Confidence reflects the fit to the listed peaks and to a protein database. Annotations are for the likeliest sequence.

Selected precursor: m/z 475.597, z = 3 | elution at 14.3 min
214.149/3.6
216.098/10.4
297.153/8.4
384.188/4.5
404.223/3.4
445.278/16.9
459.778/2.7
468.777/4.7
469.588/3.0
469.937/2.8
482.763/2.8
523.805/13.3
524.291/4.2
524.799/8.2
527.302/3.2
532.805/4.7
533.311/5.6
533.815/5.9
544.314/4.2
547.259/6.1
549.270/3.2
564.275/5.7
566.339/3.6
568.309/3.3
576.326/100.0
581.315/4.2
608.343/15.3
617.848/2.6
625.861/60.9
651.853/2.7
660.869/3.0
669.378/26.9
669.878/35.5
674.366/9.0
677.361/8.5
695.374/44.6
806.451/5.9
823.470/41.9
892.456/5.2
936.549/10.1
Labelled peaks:
mz,ion
445.28,y4
608.34,y5 +Y
695.37,y6 +S
823.47,y7 +K
936.55,y8 +I
468.78,y8 2+
532.81,y9 2+ +Q
576.33,y10 2+ +S
625.86,y11 2+ +V
669.38,y12 2+ +S
677.36,y6-H2O
806.45,y7-NH3
459.78,y8-H2O 2+
523.81,y9-H2O 2+
524.29,y9-NH3 2+
660.87,y12-NH3 2+
216.10,int. SQ
533.31,y9 2+ isotope
533.82,y9 2+ 2nd isotope
669.88,y12 2+ isotope
Best candidate: SSVSQIKSYGQLK
Match probability: 0.99
Theoretical neutral mass: 1423.7671 Da
Explained intensity: 82%
Observed mass: 1423.769 Da
Order taken from the database: G10-K13

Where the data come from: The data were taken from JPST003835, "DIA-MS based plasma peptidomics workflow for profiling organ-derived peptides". Sample: Mus musculus. Sample details: material: muscle; extract: endogenous peptide extract. Enzyme field: none; sample not digested. The mass spectrometer used for acquisition was timsTOF HT.